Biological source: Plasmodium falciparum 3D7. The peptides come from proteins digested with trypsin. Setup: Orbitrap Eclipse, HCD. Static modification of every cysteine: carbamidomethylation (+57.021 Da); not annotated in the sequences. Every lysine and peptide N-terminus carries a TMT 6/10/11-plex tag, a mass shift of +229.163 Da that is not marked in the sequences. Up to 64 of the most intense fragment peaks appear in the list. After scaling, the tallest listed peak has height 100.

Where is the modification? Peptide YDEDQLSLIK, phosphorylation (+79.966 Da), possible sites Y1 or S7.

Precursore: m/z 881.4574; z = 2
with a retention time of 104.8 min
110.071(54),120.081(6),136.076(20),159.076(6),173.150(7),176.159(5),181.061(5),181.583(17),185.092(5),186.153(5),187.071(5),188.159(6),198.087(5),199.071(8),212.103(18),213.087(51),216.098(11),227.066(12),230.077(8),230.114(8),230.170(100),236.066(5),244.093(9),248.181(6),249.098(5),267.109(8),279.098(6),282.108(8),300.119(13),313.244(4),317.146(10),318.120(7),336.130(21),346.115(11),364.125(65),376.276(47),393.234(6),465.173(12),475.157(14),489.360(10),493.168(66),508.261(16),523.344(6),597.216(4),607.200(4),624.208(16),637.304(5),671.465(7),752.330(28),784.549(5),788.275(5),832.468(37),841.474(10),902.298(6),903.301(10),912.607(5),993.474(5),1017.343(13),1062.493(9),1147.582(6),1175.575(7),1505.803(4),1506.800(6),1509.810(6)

The observation of b1 at 393.234, b2 at 508.261 and b4 at 752.330 is consistent with S7 and inconsistent with Y1. The modified site is S7, giving YDEDQLS[Phospho]LIK.

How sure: 99%
Identified fragments: whole tag at 230.170 | y1 at 376.276 | parent-H3PO4^2 at 832.468 | b4 at 752.330 | imm. Y at 136.076 | b2 at 508.261 | y2 at 489.360 | b7-H3PO4 at 1062.493 | b8-H3PO4 at 1175.575 | y4-H3PO4 at 671.465 | b1 at 393.234 | y6-H3PO4 at 912.607 | y5-H3PO4 at 784.549 | b3 at 637.304 | b6 at 993.474